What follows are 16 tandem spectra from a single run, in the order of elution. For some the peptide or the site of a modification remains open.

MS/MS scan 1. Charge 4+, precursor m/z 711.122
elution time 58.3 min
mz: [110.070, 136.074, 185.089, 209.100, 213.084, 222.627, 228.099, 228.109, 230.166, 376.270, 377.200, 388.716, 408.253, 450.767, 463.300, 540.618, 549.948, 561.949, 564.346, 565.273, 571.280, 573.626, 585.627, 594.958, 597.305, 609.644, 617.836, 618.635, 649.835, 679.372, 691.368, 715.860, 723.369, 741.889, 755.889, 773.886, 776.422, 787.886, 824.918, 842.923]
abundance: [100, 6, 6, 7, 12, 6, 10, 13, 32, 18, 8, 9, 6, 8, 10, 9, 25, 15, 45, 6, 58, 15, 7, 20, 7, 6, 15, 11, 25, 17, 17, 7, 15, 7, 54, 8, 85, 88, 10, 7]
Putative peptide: (+229.16)-M(+15.99)PS(-18.01)K(+229.16)PGEDFEHAALVPDTSK(+229.16), probability 0.80 or (+229.16)-M(+15.99)PSK(+229.16)PGED(-18.01)FEHAALVPDTSK(+229.16), probability 0.05
Species: Mus musculus
Explained peaks, taking the likeliest candidate: 110.070 H immonium; 185.089 internal PD-CO; 209.100 internal HA; 213.084 internal PD; 230.166 tag ion; 376.270 y1; 377.200 b1; 388.716 y5²⁺; 450.767 b4²⁺; 463.300 y2; 564.346 y3; 571.280 b11³⁺; 594.958 b12³⁺; 618.635 b13³⁺; 649.835 b8²⁺; 679.372 y4; 723.369 b9²⁺; 776.422 y5; 787.886 b10²⁺

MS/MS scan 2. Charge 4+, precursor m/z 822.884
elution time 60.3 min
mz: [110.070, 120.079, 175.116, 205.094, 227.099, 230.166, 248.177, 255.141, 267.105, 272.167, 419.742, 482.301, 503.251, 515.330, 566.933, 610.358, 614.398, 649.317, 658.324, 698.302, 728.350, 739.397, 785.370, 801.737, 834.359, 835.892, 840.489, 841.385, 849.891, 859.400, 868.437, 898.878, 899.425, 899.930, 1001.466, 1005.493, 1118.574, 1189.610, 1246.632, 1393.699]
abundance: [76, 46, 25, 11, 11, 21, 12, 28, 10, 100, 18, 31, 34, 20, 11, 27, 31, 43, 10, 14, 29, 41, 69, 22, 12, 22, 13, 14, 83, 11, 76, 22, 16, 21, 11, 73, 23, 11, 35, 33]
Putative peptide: (+229.16)-VRHFS(+79.97)QSEDTGNEVFGALHEEQPLPR, probability 0.90
Elemental formula: C137[13C]4H216N40[15N]O48P; Calculated monoisotopic mass: 3287.5564 Da; Species: Mus musculus
Explained peaks: 110.070 H immonium; 120.079 F immonium; 175.116 y1; 205.094 internal FG; 230.166 tag ion; 255.141 y2-NH3; 267.105 internal HE; 272.167 y2; 419.742 b5-H3PO4²⁺; 482.301 y4; 503.251 y8²⁺; 610.358 y5; 649.317 b9-H3PO4²⁺; 698.302 b9²⁺; 728.350 b11-H3PO4²⁺; 739.397 y6; 785.370 b12-H3PO4²⁺; 834.359 b12²⁺; 849.891 b13-H3PO4²⁺; 868.437 y7; 898.878 b13²⁺; 899.425 b14-H3PO4²⁺; 899.930 b14-H3PO4²⁺ isotope; 1001.466 b16-H3PO4²⁺; 1005.493 y8; 1118.574 y9; 1189.610 y10; 1246.632 y11; 1393.699 y12

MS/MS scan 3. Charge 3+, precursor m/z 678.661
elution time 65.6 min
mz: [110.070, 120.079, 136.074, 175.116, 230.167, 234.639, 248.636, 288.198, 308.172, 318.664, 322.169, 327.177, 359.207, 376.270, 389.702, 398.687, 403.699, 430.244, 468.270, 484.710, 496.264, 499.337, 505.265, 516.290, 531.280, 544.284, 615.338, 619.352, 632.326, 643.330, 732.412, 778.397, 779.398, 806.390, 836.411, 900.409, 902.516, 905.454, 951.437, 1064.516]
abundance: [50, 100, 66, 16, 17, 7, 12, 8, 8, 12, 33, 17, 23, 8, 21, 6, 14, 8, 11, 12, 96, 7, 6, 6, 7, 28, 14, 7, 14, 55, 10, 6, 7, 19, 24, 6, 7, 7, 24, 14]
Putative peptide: (+229.16)-EHFYVIDGFTM(+15.99)TATR picked at isotope +1, probability 0.99
Elemental formula: C89[13C]4H138N21[15N]O27S; Calculated monoisotopic mass: 2031.9927 Da; Species: Mus musculus
Explained peaks: 110.070 H immonium; 120.079 F immonium; 136.074 Y immonium; 175.116 y1; 230.167 tag ion; 248.636 b2²⁺; 322.169 b3²⁺; 359.207 b1; 403.699 b4²⁺; 468.270 a2; 496.264 b2; 531.280 y5-CH4SO; 615.338 a3; 632.326 y6-CH4SO; 643.330 b3; 778.397 a4; 779.398 y7-CH4SO; 806.390 b4; 836.411 y8-CH4SO; 900.409 y8; 905.454 b5; 951.437 y9-CH4SO; 1064.516 y10-CH4SO

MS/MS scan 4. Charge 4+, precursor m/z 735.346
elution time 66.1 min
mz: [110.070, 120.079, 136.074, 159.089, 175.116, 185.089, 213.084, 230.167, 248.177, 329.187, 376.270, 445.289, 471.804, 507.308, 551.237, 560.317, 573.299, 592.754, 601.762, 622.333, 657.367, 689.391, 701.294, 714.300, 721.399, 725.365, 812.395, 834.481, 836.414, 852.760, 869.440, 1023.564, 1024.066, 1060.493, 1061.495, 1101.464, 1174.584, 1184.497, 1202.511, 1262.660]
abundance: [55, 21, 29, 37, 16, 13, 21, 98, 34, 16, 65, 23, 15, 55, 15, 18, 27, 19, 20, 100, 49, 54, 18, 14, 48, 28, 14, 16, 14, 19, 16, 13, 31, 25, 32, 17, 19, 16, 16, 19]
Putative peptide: (+229.16)-HTQESC(+57.02)ETWGVN(+0.98)GETGTLVDMK(+229.16), probability 0.80 or (+229.16)-HTQESC(+57.02)ETWGVNGETGTLVDMK(+229.16) picked at isotope +1, probability 0.05
Species: Mus musculus
Explained peaks, taking the likeliest candidate: 110.070 H immonium; 159.089 W immonium; 230.167 tag ion; 376.270 y1; 507.308 y2; 551.237 b7²⁺; 592.754 b8-H2O²⁺; 601.762 b8²⁺; 622.333 y3; 714.300 b10-H2O²⁺; 721.399 y4; 725.365 b4; 812.395 b5; 834.481 y5; 1101.464 b7; 1184.497 b8-H2O; 1202.511 b8

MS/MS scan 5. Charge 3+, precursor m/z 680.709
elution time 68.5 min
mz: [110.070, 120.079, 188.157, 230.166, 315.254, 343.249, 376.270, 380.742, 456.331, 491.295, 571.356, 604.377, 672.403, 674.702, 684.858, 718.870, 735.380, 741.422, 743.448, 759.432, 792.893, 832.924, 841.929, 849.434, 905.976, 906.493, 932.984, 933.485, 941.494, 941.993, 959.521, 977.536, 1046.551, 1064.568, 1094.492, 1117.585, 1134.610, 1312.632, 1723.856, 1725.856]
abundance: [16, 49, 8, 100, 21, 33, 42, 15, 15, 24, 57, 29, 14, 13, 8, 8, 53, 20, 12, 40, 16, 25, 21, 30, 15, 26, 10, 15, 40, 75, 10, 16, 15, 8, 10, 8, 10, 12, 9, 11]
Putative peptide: (+229.16)-LLDTSFASSERLN(+0.98)K(+229.16), probability 0.99
Elemental formula: C84[13C]8H152N20[15N]2O29; Calculated monoisotopic mass: 2039.1305 Da; Species: Mus musculus
Explained peaks: 120.079 F immonium; 230.166 tag ion; 315.254 a1; 343.249 b1; 376.270 y1; 380.742 y4²⁺; 456.331 b2; 491.295 y2; 571.356 b3; 604.377 y3; 672.403 b4; 674.702 p-H2O³⁺; 684.858 y10²⁺; 718.870 b11²⁺; 735.380 y11²⁺; 741.422 b5-H2O; 743.448 y4-NH3; 759.432 b5; 792.893 y12²⁺; 832.924 b13²⁺; 849.434 y13²⁺; 906.493 b6; 959.521 b7-H2O; 977.536 b7; 1046.551 b8-H2O; 1064.568 b8; 1117.585 y8-NH3; 1134.610 y8

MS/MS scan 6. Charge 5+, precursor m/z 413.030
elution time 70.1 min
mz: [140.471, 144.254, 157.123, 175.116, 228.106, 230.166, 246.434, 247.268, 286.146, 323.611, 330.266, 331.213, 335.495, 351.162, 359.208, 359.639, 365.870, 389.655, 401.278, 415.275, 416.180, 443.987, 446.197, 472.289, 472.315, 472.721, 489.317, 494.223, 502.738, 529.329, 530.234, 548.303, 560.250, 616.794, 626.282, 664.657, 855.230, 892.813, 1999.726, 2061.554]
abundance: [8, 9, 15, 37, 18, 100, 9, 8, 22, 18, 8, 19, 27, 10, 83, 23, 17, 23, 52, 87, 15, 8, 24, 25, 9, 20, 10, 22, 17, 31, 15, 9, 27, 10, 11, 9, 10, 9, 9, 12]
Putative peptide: (+229.16)-ELK(+229.16)IDIIPNPQER + a calcium ion in place of two protons (+37.947 Da) (site open), probability 0.90
Species: Mus musculus
Explained peaks: 175.116 y1; 230.166 tag ion; 331.213 a1; 359.208 b1; 389.655 y6²⁺; 415.275 b3²⁺; 446.197 y7²⁺; 472.289 b2; 494.223 y8-NH3²⁺; 502.738 y8²⁺; 529.329 b5²⁺; 560.250 y9²⁺; 616.794 y10²⁺

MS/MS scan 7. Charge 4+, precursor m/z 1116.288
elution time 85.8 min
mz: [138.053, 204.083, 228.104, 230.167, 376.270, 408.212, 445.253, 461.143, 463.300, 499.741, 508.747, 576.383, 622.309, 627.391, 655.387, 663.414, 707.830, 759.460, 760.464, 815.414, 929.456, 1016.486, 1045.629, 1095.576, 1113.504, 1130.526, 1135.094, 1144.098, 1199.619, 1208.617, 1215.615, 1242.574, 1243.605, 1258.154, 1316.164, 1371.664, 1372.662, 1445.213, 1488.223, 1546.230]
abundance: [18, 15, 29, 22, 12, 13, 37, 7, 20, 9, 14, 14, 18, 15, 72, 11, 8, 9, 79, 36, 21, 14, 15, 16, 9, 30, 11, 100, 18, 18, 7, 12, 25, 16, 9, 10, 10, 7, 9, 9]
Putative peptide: (+229.16)-AGSPLC(+57.02)NSNLQDSEEDVEPPSYHLFREDATLPSLSK(+229.16) picked at isotope +1, probability 0.98
Elemental formula: C187[13C]8H304N48[15N]2O67S; Calculated monoisotopic mass: 4460.1848 Da; Species: Mus musculus
Explained peaks: 230.167 tag ion; 376.270 y1; 445.253 b3; 461.143 internal DSEE; 463.300 y2; 576.383 y3; 627.391 a5; 655.387 b5; 663.414 y4; 760.464 y5; 815.414 b6; 929.456 b7; 1016.486 b8; 1045.629 y8; 1095.576 y17²⁺; 1113.504 b9-NH3; 1130.526 b9; 1135.094 y18-H2O²⁺; 1144.098 y18²⁺; 1199.619 y19-H2O²⁺; 1208.617 y19²⁺; 1215.615 a10; 1243.605 b10; 1258.154 y20²⁺; 1371.664 b11; 1372.662 b11 isotope; 1488.223 y24²⁺

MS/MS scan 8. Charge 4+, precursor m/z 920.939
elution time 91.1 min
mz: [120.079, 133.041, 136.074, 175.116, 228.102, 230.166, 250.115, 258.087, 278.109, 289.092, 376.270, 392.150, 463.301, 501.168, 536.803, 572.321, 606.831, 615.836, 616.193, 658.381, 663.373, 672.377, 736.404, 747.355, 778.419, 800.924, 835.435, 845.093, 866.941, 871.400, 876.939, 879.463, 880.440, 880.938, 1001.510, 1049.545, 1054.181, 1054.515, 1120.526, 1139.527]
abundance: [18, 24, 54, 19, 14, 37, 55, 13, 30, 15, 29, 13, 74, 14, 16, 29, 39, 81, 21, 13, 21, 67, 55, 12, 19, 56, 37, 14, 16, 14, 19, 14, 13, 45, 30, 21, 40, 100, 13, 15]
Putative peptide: unknown

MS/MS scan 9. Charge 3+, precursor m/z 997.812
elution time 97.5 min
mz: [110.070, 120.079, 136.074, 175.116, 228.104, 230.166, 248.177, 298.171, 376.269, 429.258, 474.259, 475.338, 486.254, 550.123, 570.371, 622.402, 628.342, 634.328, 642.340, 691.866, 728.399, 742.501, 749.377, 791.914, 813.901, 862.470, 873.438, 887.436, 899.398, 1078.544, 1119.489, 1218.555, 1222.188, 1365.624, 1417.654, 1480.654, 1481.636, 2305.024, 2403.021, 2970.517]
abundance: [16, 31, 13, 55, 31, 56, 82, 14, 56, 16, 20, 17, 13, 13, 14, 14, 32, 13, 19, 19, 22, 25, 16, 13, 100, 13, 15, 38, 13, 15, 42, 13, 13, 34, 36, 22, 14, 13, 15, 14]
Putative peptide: (+229.16)-AQALDRDGNLVEDFVFDGGT(-18.01)GEIADR, probability 0.20 or (+229.16)-AQALDRDGNLVEDFVFD(-18.01)GGTGEIADR, probability 0.10 or (+229.16)-AQALDRDGNLVEDFVFDGGTGE(-18.01)IADR, probability 0.05
Explained peaks, taking the likeliest candidate: 120.079 F immonium; 175.116 y1; 230.166 tag ion; 429.258 b2; 474.259 y4; 642.340 b10²⁺; 691.866 b11²⁺; 728.399 b5; 813.901 b13²⁺; 887.436 b14²⁺; 1119.489 y11; 1218.555 y12; 1365.624 y13; 1480.654 y14

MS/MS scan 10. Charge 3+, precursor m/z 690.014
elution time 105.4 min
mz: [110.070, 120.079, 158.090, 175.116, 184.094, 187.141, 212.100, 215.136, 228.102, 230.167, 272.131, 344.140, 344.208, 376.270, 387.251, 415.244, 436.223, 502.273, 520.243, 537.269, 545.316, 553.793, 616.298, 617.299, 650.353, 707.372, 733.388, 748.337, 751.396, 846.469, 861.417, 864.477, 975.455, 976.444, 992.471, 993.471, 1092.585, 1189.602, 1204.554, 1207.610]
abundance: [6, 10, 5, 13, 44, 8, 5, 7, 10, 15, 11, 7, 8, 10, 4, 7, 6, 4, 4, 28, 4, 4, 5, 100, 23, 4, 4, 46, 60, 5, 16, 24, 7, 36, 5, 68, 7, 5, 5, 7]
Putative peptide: (+229.16)-NASDMIDK(+100.02)LTLTFNR, probability 0.90
Elemental formula: C86[13C]4H147N22[15N]O30S; Calculated monoisotopic mass: 2067.0509 Da; Species: Mus musculus
Explained peaks: 120.079 F immonium; 158.090 y1-NH3; 175.116 y1; 187.141 internal LT-CO; 215.136 internal LT; 230.167 tag ion; 272.131 y2-NH3; 344.140 internal DK(+100.02); 344.208 b1; 387.251 a2; 415.244 b2; 436.223 y3; 502.273 b3; 520.243 y4-NH3; 537.269 y4; 617.299 b4; 650.353 y5; 733.388 y6-H2O; 748.337 b5; 751.396 y6; 846.469 y7-H2O; 861.417 b6; 864.477 y7; 976.444 b7; 1092.585 y8; 1189.602 y9-H2O; 1204.554 b8; 1207.610 y9

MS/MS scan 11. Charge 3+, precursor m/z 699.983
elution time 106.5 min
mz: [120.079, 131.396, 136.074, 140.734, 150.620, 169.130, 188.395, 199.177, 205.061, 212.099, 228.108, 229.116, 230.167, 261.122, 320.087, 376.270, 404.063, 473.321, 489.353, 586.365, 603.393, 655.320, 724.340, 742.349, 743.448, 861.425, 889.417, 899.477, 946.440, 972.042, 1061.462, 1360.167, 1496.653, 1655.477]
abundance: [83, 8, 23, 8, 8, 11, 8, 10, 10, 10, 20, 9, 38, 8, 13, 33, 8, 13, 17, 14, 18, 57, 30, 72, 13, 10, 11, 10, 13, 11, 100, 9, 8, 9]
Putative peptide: (+229.16)-YFDSFGDLSSASAIM(+15.99)GNA, probability 0.90
Elemental formula: C89[13C]4H137N20[15N]O32S; Calculated monoisotopic mass: 2096.9564 Da; Termini: one end was not made by the enzyme
Explained peaks: 120.079 F immonium; 136.074 Y immonium; 205.061 internal M(+15.99)G; 229.116 internal DL; 230.167 tag ion; 261.122 internal IM(+15.99); 655.320 b3; 724.340 b4-H2O; 742.349 b4; 861.425 a5; 889.417 b5; 946.440 b6; 1061.462 b7

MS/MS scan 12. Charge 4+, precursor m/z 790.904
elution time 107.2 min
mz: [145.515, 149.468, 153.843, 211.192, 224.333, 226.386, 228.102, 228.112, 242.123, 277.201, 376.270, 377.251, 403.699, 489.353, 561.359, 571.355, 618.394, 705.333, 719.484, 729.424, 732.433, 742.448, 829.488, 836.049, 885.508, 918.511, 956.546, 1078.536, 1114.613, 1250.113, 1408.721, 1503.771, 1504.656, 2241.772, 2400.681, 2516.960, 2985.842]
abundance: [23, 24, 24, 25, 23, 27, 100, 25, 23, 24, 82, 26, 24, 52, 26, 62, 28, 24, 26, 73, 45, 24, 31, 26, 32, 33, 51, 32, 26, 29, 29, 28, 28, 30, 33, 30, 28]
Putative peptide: (+229.16)-LLN(+0.98)GTVGATGPLEPSAM(+15.99)NLC(+57.02)WNEIK(+229.16), probability 0.85
Elemental formula: C133[13C]8H228N32[15N]2O43S2; Calculated monoisotopic mass: 3159.6350 Da
Explained peaks: 376.270 y1; 489.353 y2; 571.355 b3; 618.394 y3; 729.424 b5; 732.433 y4; 885.508 b7; 918.511 y5; 956.546 b8; 1078.536 y6; 1114.613 b10

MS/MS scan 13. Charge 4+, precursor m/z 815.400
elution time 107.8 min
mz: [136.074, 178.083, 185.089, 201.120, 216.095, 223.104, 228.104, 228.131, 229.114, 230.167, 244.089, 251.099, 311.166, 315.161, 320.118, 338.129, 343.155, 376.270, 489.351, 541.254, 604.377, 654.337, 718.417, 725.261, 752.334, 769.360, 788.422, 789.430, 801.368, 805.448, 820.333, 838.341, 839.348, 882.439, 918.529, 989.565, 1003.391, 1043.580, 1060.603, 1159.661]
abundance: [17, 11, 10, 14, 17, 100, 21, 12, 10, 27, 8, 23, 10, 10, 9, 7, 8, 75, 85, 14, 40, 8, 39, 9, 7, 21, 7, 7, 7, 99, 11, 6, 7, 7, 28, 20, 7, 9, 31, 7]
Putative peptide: SYSSSSGSLM(+15.99)PSLENLDLSQVAAISNDLK(+229.16), probability 0.90
Elemental formula: C135[13C]4H229N34[15N]O52S; Calculated monoisotopic mass: 3257.6176 Da; Species: Mus musculus
Explained peaks: 136.074 Y immonium; 185.089 internal PS; 201.120 internal SL; 216.095 internal SQ; 223.104 a2; 228.131 internal NL; 229.114 internal LD; 230.167 tag ion; 244.089 internal EN; 251.099 b2; 315.161 internal SQV; 320.118 b3-H2O; 338.129 b3; 343.155 internal NLD; 376.270 y1; 489.351 y2; 541.254 internal PSLEN; 604.377 y3; 654.337 internal PSLENL; 718.417 y4; 725.261 b8-H2O; 788.422 y5-NH3; 789.430 y5-NH3 isotope; 805.448 y5; 838.341 b9-H2O; 918.529 y6; 989.565 y7; 1003.391 b10; 1043.580 y8-NH3; 1060.603 y8; 1159.661 y9

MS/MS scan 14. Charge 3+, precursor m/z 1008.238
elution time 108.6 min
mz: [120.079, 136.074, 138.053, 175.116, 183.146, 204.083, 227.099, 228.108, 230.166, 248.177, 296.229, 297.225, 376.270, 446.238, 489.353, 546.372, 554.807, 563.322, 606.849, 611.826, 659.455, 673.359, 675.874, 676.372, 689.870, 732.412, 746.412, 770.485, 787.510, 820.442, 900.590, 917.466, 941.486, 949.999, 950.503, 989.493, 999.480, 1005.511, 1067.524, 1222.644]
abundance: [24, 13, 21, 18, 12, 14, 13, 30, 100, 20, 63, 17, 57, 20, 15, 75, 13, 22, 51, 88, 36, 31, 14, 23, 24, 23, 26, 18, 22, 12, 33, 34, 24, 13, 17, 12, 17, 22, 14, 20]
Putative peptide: (+229.16)-FVC(+57.02)K(+229.16)NN(+0.98)GVLFENQLLQIGLK(+229.16), probability 0.55 or (+229.16)-FVC(+57.02)K(+229.16)N(+0.98)NGVLFENQLLQIGLK(+229.16), probability 0.40
Species: Mus musculus
Explained peaks, taking the likeliest candidate: 120.079 F immonium; 230.166 tag ion; 376.270 y1; 489.353 y2; 546.372 y3; 611.826 b6²⁺; 659.455 y4; 689.870 b8²⁺; 746.412 b9²⁺; 770.485 y5-NH3; 787.510 y5; 900.590 y6; 941.486 b12²⁺; 1005.511 b13²⁺; 1222.644 b6

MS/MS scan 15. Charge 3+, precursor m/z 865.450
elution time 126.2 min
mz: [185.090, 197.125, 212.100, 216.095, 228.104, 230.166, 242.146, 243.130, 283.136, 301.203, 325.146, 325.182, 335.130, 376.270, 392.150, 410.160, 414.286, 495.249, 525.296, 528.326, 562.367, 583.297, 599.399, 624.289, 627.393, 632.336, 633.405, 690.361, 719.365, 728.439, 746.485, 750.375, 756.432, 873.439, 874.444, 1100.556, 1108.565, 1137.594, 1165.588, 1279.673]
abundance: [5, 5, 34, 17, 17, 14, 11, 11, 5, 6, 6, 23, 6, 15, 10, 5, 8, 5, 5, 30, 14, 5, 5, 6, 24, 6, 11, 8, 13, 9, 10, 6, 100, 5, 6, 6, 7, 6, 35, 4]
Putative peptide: (+229.16)-ALNVEPDGT(-18.01)GLTC(+57.02)SLAPNILSQL, probability 0.25 or (+229.16)-ALNVEPD(-18.01)GTGLTC(+57.02)SLAPNILSQL, probability 0.15
Explained peaks, taking the likeliest candidate: 212.100 internal PN; 216.095 internal SQ; 230.166 tag ion; 242.146 y2-H2O; 243.130 y2-NH3; 283.136 internal APN; 301.203 b1; 325.182 internal PNI; 410.160 internal PDGT(-18.01)G; 414.286 b2; 525.296 internal PNILS; 528.326 b3; 599.399 a4; 627.393 b4; 728.439 a5; 756.432 b5; 1108.565 b9; 1137.594 a10; 1165.588 b10

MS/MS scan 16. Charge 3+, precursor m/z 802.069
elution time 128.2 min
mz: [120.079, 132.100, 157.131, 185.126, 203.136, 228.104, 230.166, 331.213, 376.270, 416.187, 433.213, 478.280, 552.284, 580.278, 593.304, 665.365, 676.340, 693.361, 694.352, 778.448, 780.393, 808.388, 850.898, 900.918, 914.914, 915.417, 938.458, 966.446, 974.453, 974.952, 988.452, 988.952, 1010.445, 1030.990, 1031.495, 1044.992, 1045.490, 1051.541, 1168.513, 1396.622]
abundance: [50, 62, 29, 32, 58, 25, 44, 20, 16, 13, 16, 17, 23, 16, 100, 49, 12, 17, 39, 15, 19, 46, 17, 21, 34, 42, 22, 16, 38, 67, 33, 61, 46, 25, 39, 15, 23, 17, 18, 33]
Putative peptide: (+229.16)-TFDTNSDGTIDFREFIIAL, probability 0.99
Elemental formula: C106[13C]4H167N24[15N]O35; Calculated monoisotopic mass: 2403.2161 Da; Termini: one end was not made by the enzyme
Explained peaks: 120.079 F immonium; 132.100 y1; 185.126 y2-H2O; 203.136 y2; 230.166 tag ion; 331.213 b1; 433.213 internal FRE; 478.280 b2; 580.278 internal FREF; 593.304 b3; 676.340 b4-H2O; 694.352 b4; 780.393 a5; 808.388 b5; 914.914 b14²⁺; 915.417 b14²⁺ isotope; 988.452 b15²⁺; 988.952 b15²⁺ isotope; 1010.445 b7; 1044.992 b16²⁺; 1045.490 b16²⁺ isotope; 1168.513 b9; 1396.622 b11

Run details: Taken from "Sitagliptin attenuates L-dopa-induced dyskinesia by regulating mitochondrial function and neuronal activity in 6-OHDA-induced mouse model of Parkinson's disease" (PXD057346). The origin of the sample is Mus musculus. Experimental condition: run type: fraction series; material: striatum; mixed conditions: vehicle + L-dopa and sitagliptin + L-dopa; fraction: fraction 05. The peptides come from proteins digested with trypsin. Acquired on Orbitrap Exploris 240 with HCD.